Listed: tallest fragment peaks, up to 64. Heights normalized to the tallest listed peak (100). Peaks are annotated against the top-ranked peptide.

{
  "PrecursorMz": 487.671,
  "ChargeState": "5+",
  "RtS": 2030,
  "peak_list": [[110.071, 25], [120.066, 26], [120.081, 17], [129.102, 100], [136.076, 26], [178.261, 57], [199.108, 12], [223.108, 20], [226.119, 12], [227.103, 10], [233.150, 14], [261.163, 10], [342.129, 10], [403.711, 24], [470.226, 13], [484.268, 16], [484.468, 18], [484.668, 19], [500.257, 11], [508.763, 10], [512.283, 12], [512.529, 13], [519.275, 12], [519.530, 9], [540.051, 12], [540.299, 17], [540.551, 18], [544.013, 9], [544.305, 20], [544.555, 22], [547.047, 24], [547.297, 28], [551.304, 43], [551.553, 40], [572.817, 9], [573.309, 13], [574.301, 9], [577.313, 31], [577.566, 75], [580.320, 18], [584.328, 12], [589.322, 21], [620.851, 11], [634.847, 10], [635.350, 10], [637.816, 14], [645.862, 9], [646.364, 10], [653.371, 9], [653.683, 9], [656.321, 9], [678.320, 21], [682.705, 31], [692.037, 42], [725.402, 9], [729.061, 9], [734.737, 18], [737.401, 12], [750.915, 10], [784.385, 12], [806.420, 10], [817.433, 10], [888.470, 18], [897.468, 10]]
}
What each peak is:
- 120.066: y(1)
- 233.150: y(2)
- 817.433: y(7)
- 888.470: y(8)
- 508.763: y(9)++
- 750.915: y(14)++
- 470.226: b(4)
- 806.420: b(7)
- 403.711: b(7)++
- 589.322: b(11)++
- 653.371: b(12)++
- 734.737: b(20)+++
- 500.257: y(9)-NH3++
- 620.851: y(11)-NH3++
- 227.103: b(4)-NH3++
- 484.268: parent-NH3^5
- 342.129: int(PED)
- 678.320: int(PEDKAH)
- 110.071: imm. H
- 120.081: imm. F
- 484.468: parent-NH3^5 isotope
- 484.668: parent-NH3^5 2nd isotope
Proposed sequence: KPEDKAHKAATKIQASFRGHIT
P(correct): 90%
Mods: none
Chemical formula: C107H176N34O31
Explained intensity: 28%
Bond coverage: 10 of 21
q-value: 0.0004
Source protein: Neuromodulin (GAP43, P17677)
Protein positions: 26-47

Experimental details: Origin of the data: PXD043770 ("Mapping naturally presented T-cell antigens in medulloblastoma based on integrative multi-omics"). organism=Homo sapiens. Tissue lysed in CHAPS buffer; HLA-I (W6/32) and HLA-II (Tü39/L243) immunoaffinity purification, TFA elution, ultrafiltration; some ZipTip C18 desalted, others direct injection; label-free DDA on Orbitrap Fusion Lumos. Protease treatment was omitted before the peptides were measured. Recorded with HCD fragmentation (instrument: Orbitrap Fusion Lumos).